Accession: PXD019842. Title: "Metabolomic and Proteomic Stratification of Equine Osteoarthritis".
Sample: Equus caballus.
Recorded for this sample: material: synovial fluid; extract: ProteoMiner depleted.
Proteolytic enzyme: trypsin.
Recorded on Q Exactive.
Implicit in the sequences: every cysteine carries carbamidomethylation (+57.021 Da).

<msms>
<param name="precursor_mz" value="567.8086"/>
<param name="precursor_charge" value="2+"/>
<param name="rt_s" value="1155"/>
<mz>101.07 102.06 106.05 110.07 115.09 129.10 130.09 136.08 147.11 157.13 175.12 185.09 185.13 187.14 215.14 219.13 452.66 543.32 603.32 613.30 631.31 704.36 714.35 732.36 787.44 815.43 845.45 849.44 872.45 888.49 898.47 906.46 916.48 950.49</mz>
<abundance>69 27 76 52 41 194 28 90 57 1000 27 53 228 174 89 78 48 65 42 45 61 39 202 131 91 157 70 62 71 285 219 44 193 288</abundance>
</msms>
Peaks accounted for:
immonium Q: 101.07
y1: 106.05
a2: 157.13
b2: 185.13
int(IT-CO): 187.14
int(IT): 215.14
y2: 219.13
b5: 543.32
a8: 787.44
b8: 815.43
y8: 849.44
a9: 888.49
b9-H2O: 898.47
b9: 916.48
y9: 950.49
Best match: AITTRSGQTLS
Probability: 0.99
Calculated mass: 1133.6041 Da | Backbone bonds with an ion: 6 of 10 | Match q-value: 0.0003 | Order not shown by the fragments: A1-I2, T4-R5, S6-Q8